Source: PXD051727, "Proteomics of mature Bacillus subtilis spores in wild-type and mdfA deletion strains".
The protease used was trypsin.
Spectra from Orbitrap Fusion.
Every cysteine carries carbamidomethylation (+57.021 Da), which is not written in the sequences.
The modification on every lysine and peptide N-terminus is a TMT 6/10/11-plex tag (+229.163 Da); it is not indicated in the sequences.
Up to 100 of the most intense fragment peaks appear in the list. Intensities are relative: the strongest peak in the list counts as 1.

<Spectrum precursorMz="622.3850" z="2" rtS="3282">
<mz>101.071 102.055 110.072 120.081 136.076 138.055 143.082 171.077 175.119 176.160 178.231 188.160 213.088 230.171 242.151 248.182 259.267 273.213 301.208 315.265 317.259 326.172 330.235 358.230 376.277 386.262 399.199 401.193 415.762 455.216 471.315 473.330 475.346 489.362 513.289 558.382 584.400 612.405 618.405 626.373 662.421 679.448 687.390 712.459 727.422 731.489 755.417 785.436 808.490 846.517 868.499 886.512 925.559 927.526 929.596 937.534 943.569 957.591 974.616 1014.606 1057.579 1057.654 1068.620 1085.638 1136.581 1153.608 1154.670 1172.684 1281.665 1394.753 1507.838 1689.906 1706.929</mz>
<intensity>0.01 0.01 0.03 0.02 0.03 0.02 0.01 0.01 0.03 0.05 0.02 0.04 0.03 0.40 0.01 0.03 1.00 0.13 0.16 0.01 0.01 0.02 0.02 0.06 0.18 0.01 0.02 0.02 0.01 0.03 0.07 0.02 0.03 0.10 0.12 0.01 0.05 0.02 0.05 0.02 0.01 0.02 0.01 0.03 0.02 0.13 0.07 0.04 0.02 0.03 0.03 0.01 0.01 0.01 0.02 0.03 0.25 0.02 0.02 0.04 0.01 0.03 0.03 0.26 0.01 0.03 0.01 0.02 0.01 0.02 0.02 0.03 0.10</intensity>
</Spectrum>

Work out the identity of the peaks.
y1 +K 376.277, y2 +L 489.362, y3 +E 618.405, y4 +L 731.489, y5 +D 846.517, y6 +P 943.569, b1 +A 301.208, b3 +PD 513.289, b4 +L 626.373, b5 +E 755.417, b6 +L 868.499, y6-18 925.559, a1 273.213, a5 727.422, internal PDL 326.172, internal PDLE 455.216, immonium E 102.055, tag ion 230.171

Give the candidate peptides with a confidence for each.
{"APDLELK": 0.99}

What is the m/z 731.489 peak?
The peak at m/z 731.489 comes from y4, that is, the last 4 residues (LELK), charge 1+.

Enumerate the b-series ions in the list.
b1, b3, b4, b5 and b6.

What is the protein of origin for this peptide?
Peroxiredoxin Bcp (ygaF, Q796Y8), residues 9 to 15.

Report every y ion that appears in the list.
y1, y2, y3, y4, y5 and y6.